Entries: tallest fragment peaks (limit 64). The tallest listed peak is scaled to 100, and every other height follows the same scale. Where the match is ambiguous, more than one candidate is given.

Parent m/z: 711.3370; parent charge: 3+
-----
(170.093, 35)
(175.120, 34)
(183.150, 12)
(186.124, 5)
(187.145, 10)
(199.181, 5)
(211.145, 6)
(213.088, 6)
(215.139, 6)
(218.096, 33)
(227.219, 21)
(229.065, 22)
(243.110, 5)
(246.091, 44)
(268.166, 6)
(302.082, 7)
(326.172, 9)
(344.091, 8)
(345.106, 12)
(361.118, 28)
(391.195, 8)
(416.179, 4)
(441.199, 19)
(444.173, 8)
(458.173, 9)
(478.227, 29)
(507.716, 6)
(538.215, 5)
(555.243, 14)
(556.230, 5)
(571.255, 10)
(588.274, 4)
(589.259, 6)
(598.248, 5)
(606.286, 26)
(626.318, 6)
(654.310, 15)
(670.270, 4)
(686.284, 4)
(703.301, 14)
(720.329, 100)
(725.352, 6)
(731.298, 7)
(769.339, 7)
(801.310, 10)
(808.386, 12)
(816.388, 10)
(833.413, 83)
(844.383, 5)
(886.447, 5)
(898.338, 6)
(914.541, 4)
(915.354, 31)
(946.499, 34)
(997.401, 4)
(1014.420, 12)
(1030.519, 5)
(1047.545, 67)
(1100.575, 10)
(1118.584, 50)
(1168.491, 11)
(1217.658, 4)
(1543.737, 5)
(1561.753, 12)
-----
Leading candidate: NMDPLN[Deamidated]DNVATLLNQSTDR 98%
Molecular formula: C86H142N26O35S | Theoretical neutral mass: 2130.9852 Da | Precursor mass error: +1.9 ppm | Species: Danio rerio | Observed mass: 2130.989 Da | Order taken from the database: N1-M2, T17-D18
Interpreted peaks:
y1 175.120
PL-28 internal 183.150
TL-28 internal 187.145
PL internal 211.145
DP internal 213.088
TL internal 215.139
a2 218.096
b2-17 229.065
NQ internal 243.110
b2 246.091
DPL internal 326.172
b3-17 344.091
N[Deamidated]DN internal 345.106
b3 361.118
y3 391.195
DPLN[Deamidated] internal 441.199
N[Deamidated]DNV internal 444.173
b4 458.173
y4 478.227
PLN[Deamidated]DN internal 555.243
b5 571.255
y5-18 588.274
y5-17 589.259
y5 606.286
PLN[Deamidated]DNV internal 654.310
b6 686.284
y6-17 703.301
y6 720.329
b7 801.310
y7-17 816.388
y7 833.413
y16^2+ 886.447
b8 915.354
y8 946.499
b9-17 997.401
b9 1014.420
y9-17 1030.519
y9 1047.545
y10-18 1100.575
y10 1118.584
b11-18 1168.491
y11 1217.658
y14-18 1543.737
y14 1561.753

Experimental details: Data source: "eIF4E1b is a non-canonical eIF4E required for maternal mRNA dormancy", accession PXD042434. Sample organism: Danio rerio. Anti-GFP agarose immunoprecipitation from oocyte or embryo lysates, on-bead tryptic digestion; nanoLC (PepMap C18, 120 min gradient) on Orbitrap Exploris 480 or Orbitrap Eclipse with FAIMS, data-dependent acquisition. The sample was digested using trypsin. Acquired with HCD fragmentation.